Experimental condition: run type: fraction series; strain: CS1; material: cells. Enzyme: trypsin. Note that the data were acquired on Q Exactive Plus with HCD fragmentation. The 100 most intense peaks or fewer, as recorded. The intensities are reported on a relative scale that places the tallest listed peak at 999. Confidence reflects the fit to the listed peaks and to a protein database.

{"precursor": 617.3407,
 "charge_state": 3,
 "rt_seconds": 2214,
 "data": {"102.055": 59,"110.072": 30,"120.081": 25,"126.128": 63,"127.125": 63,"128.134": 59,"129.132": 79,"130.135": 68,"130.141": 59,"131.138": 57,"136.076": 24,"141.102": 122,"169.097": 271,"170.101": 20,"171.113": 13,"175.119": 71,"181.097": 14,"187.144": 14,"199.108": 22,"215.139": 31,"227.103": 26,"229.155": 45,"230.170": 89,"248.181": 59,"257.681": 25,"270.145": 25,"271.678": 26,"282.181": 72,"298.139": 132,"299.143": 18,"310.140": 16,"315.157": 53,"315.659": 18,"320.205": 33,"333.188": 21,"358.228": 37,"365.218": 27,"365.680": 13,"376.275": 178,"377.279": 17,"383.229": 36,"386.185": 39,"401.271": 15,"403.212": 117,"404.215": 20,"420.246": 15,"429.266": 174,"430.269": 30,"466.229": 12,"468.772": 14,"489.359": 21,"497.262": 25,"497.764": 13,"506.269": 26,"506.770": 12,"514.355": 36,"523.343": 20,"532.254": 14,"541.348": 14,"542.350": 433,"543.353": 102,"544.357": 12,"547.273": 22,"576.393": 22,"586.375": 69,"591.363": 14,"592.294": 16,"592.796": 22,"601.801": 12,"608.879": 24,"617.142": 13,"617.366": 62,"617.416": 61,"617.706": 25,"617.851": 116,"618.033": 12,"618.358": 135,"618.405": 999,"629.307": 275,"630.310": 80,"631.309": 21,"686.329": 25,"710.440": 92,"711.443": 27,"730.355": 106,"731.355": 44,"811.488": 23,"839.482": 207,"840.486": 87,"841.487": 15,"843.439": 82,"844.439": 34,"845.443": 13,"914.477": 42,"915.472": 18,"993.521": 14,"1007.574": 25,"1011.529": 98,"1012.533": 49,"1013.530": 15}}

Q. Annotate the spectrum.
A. immonium E = 102.06, reporter ion = 126.13, reporter ion = 127.13, reporter ion = 128.13, reporter ion = 129.13, reporter ion = 130.14, reporter ion = 130.14, reporter ion = 131.14, int PA-CO = 141.10, int PA = 169.10, int PA isotope = 170.10, int TP-CO = 171.11, y1 = 175.12, int TP-H2O = 181.10, int LT-CO = 187.14, int TP = 199.11, int LT = 215.14, int EP = 227.10, tag ion = 230.17, int AIP = 282.18, int PAE = 298.14, int PAE isotope = 299.14, y5++ = 315.16, y5++ isotope = 315.66, b1 = 358.23, y6++ = 365.68, int PALT = 383.23, y3-NH3 = 386.19, a2 = 401.27, y3 = 403.21, y3 isotope = 404.22, b2 = 429.27, b2 isotope = 430.27, int PAEPA = 466.23, y9-H2O++ = 497.26, y9-H2O++ isotope = 497.76, y9++ = 506.27, y9++ isotope = 506.77, a3 = 514.36, y4 = 532.25, b3 = 542.35, b3 isotope = 543.35, b3 2nd isotope = 544.36, y5 = 629.31, y5 isotope = 630.31, y5 2nd isotope = 631.31, b5 = 710.44, b5 isotope = 711.44, y6 = 730.36, y6 isotope = 731.36, a6 = 811.49, b6 = 839.48, b6 isotope = 840.49, b6 2nd isotope = 841.49, y7 = 843.44, y7 isotope = 844.44, y7 2nd isotope = 845.44, y8 = 914.48, y8 isotope = 915.47, y9-H2O = 993.52, b8 = 1007.57, y9 = 1011.53, y9 isotope = 1012.53, y9 2nd isotope = 1013.53

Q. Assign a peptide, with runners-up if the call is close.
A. (+229.16)-QAIPAEPALTPEPMR (confidence 99%)

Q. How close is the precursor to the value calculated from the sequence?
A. Calculated m/z: 617.3396; error: +1.7 ppm.

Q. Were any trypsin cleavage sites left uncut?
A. There are none.

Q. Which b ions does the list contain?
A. b1, b2, b3, b5, b6 and b8.

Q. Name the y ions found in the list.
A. y1, y3, y4, y5, y6, y7, y8 and y9.